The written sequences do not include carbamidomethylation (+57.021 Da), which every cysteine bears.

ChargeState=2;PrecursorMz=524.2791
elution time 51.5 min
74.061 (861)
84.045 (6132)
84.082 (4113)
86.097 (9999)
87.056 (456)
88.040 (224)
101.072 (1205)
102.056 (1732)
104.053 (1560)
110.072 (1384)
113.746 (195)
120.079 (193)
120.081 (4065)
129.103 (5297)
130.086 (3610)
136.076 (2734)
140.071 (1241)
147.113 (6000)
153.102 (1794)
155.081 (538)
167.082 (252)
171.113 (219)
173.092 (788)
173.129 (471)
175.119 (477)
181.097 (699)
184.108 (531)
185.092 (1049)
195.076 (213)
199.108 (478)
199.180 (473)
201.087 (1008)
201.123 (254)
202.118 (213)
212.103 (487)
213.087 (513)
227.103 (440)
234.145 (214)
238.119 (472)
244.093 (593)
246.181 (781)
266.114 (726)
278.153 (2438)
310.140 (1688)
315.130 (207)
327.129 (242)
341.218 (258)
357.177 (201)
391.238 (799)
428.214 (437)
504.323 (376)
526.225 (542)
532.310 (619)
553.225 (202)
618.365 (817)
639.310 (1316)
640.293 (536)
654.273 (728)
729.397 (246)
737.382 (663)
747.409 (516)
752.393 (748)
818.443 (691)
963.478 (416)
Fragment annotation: 74.061 = T immonium, 84.045 = E-H2O immonium, 84.082 = K-NH3 immonium, 86.097 = L/I immonium, 87.056 = N immonium, 101.072 = a1, 102.056 = E immonium, 104.053 = M immonium, 129.103 = y1-H2O, 130.086 = y1-NH3, 147.113 = y1, 155.081 = TA-H2O internal, 173.092 = TA internal, 201.087 = AE internal, 202.118 = a2, 212.103 = b2-H2O, 213.087 = b2-NH3, 244.093 = EN internal, 278.153 = y2, 315.130 = AEN internal, 341.218 = NLL internal, 357.177 = ENL internal, 391.238 = y3, 428.214 = AENL internal, 504.323 = y4, 526.225 = b5-H2O, 618.365 = y5, 639.310 = b6-H2O, 640.293 = b6-NH3, 729.397 = y6-H2O, 747.409 = y6, 752.393 = b7-H2O, 818.443 = y7
Call: QTAENLLMK
Chance of being right: 0.99
Mods: none | Molecular formula: C44H78N12O15S | Calculated monoisotopic mass: 1046.5430 Da | Explained intensity: 70% | Observed mass: 1046.544 Da

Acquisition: Digestion was done with trypsin. Spectra were acquired on Q Exactive.